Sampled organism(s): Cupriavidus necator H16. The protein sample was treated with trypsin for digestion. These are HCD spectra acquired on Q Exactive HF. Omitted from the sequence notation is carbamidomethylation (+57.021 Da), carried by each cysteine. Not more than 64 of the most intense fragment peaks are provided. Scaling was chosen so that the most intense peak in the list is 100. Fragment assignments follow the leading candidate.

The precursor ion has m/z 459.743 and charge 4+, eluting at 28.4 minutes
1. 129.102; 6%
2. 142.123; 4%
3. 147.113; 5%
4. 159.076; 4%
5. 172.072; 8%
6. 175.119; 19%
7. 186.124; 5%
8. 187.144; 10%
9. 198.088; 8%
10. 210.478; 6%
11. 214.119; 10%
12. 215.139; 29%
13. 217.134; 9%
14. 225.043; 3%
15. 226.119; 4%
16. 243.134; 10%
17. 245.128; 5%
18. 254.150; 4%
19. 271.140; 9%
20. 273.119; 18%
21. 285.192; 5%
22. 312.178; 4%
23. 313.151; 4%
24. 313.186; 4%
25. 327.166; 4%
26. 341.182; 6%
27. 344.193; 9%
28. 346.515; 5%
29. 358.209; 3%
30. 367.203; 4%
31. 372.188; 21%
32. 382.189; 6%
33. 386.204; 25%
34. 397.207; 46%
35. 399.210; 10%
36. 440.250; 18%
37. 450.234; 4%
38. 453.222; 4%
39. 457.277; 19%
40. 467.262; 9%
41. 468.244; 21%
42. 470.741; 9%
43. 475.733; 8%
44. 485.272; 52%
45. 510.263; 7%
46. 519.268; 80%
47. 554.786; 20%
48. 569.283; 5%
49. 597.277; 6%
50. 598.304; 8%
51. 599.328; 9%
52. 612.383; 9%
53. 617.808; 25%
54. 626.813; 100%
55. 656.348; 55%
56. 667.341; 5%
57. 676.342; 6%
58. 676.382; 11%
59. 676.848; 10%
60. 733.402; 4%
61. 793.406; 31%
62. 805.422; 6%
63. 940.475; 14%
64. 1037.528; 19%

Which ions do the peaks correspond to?
y1 +R at 175.119, y2 +H at 312.178, y3 +S at 399.210, y5 +SI at 599.328, y6 +G at 656.348, y7 +H at 793.406, y7 2+ at 397.207, y8 +F at 940.475, y8 2+ at 470.741, y9 +P at 1037.528, y9 2+ at 519.268, y9 3+ at 346.515, y10 2+ +A at 554.786, y11 2+ +S at 598.304, y12 2+ +G at 626.813, y13 2+ +V at 676.342, b2 +LT at 215.139, b4 +GN at 386.204, b5 +V at 485.272, y9-H2O 2+ at 510.263, y12-H2O 2+ at 617.808, y13-H2O 2+ at 667.341, b3-H2O at 254.150, b5-H2O at 467.262, b5-NH3 at 468.244, a2 at 187.144, a4 at 358.209, a5 at 457.277, TG internal at 159.076, GN internal at 172.072, NV-CO internal at 186.124, NV internal at 214.119, PF-CO internal at 217.134, PF internal at 245.128, GNV internal at 271.140, TGN internal at 273.119, GSAP internal at 313.151, NVV internal at 313.186, TGNV internal at 372.188, PFH internal at 382.189, APFH internal at 453.222

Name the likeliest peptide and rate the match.
LTGNVVGSAPFHGSISHR
P(correct): 99%
Other possibilities: none

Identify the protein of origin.
DUF2760 domain-containing protein (H16_A1625, Q0KB64), residues 149 to 166.

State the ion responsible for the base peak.
What appears at m/z 626.813 is y12 2+, namely the last 12 residues (GSAPFHGSISHR), charge 2+.

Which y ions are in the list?
y1, y2, y3, y5, y6, y7, y8, y9, y10, y11, y12 and y13.